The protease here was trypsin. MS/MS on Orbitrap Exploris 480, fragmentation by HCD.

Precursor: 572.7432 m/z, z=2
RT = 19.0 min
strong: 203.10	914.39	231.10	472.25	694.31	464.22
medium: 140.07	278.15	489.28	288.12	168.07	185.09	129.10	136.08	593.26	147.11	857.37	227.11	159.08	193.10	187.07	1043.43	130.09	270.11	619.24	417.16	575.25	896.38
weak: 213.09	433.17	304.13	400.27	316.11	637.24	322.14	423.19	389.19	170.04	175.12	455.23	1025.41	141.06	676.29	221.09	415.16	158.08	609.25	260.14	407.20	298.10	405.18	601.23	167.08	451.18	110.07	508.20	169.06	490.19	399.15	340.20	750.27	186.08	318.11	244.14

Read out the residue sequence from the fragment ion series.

Precursor at m/z 572.7432 and 2+, hence neutral mass 1143.472 Da.

y ladder, starting at 19.018 for water plus a proton, read from the C-terminus:
y1 147.11: +128.09 = K
y2 278.15: +131.04 = M
y3 407.20: +129.05 = E
y4 464.22: +57.02 = G
y5 593.26: +129.04 = E
y6 694.31: +101.05 = T
y7 857.37: +163.06 = Y
y8 914.39: +57.02 = G
y9 1043.43: +129.04 = E
Last y ion to MH+: 101.05 = T

b series, read from the N-terminus, starting from a proton (1.007):
b2 231.10: +230.09 = maybe E + T, or M + V; order not shown
b3 288.12: +57.02 = G
b4 451.18: +163.06 = Y

The matched sequence, TEGYTEGEMK, has a theoretical mass of 1143.475 Da.

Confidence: 99%
Identified fragments:
m/z 129.10: y1-H2O
m/z 130.09: y1-NH3
m/z 136.08: imm(Y)
m/z 147.11: y1
m/z 159.08: int. EG-CO
m/z 169.06: int. EG-H2O
m/z 187.07: int. EG
m/z 193.10: int. GY-CO
m/z 203.10: a2
m/z 213.09: b2-H2O
m/z 221.09: int. GY
m/z 231.10: b2
m/z 260.14: y2-H2O
m/z 270.11: b3-H2O
m/z 278.15: y2
m/z 288.12: b3
m/z 298.10: int. EGE-H2O
m/z 304.13: int. GYT-H2O
m/z 316.11: int. EGE
m/z 318.11: int. GEM
m/z 322.14: int. GYT
m/z 389.19: y3-H2O
m/z 407.20: y3
m/z 417.16: int. TEGE
m/z 423.19: a4
m/z 433.17: b4-H2O
m/z 451.18: b4
m/z 464.22: y4
m/z 575.25: y5-H2O
m/z 593.26: y5
m/z 676.29: y6-H2O
m/z 694.31: y6
m/z 857.37: y7
m/z 896.38: y8-H2O
m/z 914.39: y8
m/z 1025.41: y9-H2O
m/z 1043.43: y9